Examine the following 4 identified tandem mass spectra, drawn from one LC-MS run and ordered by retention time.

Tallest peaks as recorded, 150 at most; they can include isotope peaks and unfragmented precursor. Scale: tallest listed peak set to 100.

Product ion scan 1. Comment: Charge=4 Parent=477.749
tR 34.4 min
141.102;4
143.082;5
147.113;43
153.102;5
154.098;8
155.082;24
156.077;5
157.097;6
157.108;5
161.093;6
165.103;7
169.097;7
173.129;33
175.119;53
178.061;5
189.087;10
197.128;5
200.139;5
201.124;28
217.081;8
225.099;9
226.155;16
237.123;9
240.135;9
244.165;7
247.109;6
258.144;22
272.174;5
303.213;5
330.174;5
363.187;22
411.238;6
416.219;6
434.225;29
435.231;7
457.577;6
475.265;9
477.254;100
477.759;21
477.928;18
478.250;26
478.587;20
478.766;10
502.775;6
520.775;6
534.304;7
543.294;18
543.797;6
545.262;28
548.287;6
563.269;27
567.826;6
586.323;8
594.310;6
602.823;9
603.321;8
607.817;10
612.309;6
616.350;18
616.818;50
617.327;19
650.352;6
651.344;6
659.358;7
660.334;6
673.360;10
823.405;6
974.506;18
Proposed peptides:
1. TSFRKPKEEELEASEK | 90%
Ion assignments: y_1 147.113, a_2 161.093, b_2 189.087, y_2-H2O 258.144, y_3 363.187, y_4-H2O 416.219, y_4 434.225, y_4 13C 435.231, b_9-H2O++ 543.294, b_9-H2O++ 13C 543.797, y_5-H2O 545.262, y_5 563.269, b_10-H2O++ 607.817, b_10++ 616.818, b_11++ 673.360

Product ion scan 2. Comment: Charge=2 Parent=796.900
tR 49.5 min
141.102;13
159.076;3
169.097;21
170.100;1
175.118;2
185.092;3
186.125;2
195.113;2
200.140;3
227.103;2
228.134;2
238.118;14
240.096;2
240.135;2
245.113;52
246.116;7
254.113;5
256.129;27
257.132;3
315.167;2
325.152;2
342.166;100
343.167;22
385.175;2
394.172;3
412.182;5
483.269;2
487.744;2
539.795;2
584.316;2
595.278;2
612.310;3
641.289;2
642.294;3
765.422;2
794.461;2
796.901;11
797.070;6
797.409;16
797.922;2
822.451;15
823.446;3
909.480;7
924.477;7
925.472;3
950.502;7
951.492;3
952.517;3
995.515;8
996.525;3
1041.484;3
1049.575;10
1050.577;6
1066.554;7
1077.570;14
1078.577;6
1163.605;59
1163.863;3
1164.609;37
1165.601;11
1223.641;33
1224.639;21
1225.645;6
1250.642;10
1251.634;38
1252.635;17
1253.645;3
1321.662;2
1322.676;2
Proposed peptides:
1. SSPASPAASREPLPPE | 99%
Ion assignments: int PA-CO 141.102, int AS 159.076, int PA 169.097, int PA 13C 170.100, int SP 185.092, int PP 195.113, y_2-H2O 227.103, int SPA-H2O 238.118, int PAA 240.135, y_2 245.113, y_2 13C 246.116, b_3-H2O 254.113, int SPA 256.129, int SPA 13C 257.132, b_4-H2O 325.152, y_3 342.166, y_3 13C 343.167, b_5-H2O 412.182, int PAASR 483.269, int PAASRE 612.310, prec++ 796.901, prec++ 13C 797.409, y_8 924.477, y_8 13C 925.472, y_9 995.515, y_9 13C 996.525, y_10 1066.554, y_11 1163.605, y_11 13C 1164.609, a_13 1223.641, a_13 13C 1224.639, a_13 13C2 1225.645, y_12 1250.642, b_13 1251.634, b_13 13C 1252.635, b_13 13C2 1253.645, y_13 1321.662, y_13 13C 1322.676

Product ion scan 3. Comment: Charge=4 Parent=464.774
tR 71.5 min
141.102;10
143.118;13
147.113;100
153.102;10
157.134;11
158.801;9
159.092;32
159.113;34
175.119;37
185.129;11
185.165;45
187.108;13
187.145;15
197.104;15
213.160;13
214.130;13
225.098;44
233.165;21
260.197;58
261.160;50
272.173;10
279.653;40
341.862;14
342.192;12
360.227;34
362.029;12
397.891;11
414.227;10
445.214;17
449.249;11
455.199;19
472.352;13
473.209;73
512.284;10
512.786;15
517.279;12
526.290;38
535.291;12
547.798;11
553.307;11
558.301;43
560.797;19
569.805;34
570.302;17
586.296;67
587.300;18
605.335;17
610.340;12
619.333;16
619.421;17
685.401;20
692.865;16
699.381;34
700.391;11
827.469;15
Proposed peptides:
1. GRDGSLLKSHSVFLVIK | 99%
Ion assignments: y_1 147.113, int SV-CO 159.113, int LV-CO 185.165, int SV 187.108, b_2-NH3 197.104, int LV 213.160, b_2 214.130, int SH 225.098, int FL-CO 233.165, y_2 260.197, int FL 261.160, int VFL 360.227, a_5 445.214, b_9-NH3++ 449.249, b_5-H2O 455.199, y_4 472.352, b_5 473.209, b_10-H2O++ 517.279, b_10++ 526.290, a_6 558.301, b_11-H2O++ 560.797, b_11++ 569.805, b_11++ 13C 570.302, b_6 586.296, b_6 13C 587.300, b_12-H2O++ 610.340, b_12++ 619.333, y_5 619.421, b_13++ 692.865, b_7 699.381, b_7 13C 700.391, b_8 827.469

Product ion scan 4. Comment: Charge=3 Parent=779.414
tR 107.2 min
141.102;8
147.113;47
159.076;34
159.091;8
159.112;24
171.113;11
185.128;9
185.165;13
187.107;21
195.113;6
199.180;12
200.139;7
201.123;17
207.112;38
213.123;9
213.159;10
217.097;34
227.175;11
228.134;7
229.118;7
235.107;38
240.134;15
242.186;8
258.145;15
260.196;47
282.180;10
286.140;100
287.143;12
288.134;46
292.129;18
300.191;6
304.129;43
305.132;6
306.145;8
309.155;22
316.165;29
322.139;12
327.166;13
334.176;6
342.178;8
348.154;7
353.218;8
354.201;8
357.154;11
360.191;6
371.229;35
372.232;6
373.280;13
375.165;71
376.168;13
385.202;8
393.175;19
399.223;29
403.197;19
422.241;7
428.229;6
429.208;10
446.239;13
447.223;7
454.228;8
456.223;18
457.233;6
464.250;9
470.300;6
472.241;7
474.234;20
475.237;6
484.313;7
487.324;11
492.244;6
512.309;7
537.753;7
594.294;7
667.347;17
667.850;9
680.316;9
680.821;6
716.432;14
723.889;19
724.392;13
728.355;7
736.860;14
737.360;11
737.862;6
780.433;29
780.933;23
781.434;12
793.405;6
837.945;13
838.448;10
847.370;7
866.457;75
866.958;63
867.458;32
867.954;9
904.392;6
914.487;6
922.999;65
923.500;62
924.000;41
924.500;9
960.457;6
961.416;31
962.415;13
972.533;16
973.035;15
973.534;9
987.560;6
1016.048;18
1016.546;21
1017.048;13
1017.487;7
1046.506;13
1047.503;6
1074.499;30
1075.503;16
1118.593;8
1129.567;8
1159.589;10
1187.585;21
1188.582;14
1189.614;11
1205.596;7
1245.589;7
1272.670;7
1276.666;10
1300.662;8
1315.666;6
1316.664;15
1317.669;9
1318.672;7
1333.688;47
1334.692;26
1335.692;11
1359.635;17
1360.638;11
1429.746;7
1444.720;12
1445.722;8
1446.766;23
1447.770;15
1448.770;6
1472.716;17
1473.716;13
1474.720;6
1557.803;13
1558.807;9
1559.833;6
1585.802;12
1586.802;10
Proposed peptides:
1. ASFSVLGDILGSAMRDTQNLLK | 99%
Ion assignments: y_1 147.113, b_2 159.076, int LGS-H2O 240.134, y_2-H2O 242.186, int LGS 258.145, y_2 260.196, int SVL-H2O 282.180, int LGD 286.140, int LGD 13C 287.143, b_3-H2O 288.134, int SVL 300.191, int SFS-H2O 304.129, int SFS-H2O 13C 305.132, b_3 306.145, int FSV-H2O 316.165, int SFS 322.139, int FSV 334.176, int ILGS 371.229, int ILGS 13C 372.232, y_3 373.280, b_4-H2O 375.165, b_4-H2O 13C 376.168, b_4 393.175, int LGDI 399.223, a_5 464.250, y_4-NH3 470.300, b_5-H2O 474.234, b_5-H2O 13C 475.237, y_4 487.324, b_5 492.244, y_12++ 667.347, y_12++ 13C 667.850, y_6 716.432, y_13++ 723.889, y_13++ 13C 724.392, y_15++ 837.945, y_15++ 13C 838.448, y_16++ 866.457, y_16++ 13C 866.958, y_16++ 13C2 867.458, y_16++ 13C3 867.954, y_17-NH3++ 914.487, y_17++ 922.999, y_17++ 13C 923.500, y_17++ 13C2 924.000, y_17++ 13C3 924.500, y_18++ 972.533, y_18++ 13C 973.035, y_18++ 13C2 973.534, y_8 987.560, y_19++ 1016.048, y_19++ 13C 1016.546, y_19++ 13C2 1017.048, y_9 1118.593, y_11 1276.666, y_12-H2O 1315.666, y_12-NH3 1316.664, y_12-NH3 13C 1317.669, y_12-NH3 13C2 1318.672, y_12 1333.688, y_12 13C 1334.692, y_12 13C2 1335.692, y_13-NH3 1429.746, y_13 1446.766, y_13 13C 1447.770, y_13 13C2 1448.770

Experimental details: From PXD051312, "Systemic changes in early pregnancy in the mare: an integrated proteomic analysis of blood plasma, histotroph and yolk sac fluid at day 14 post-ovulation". organism=Equus caballus. The study examines systemic proteome changes in early equine pregnancy by comparing blood plasma from pregnant and non-pregnant Thoroughbred mares at day 14 after ovulation. Plasma results were aligned with proteomes of uterine fluid (histotroph) and conceptus yolk sac fluid from 14-day pregnant mares. Proteins were digested with trypsin. Fragmentation method: HCD.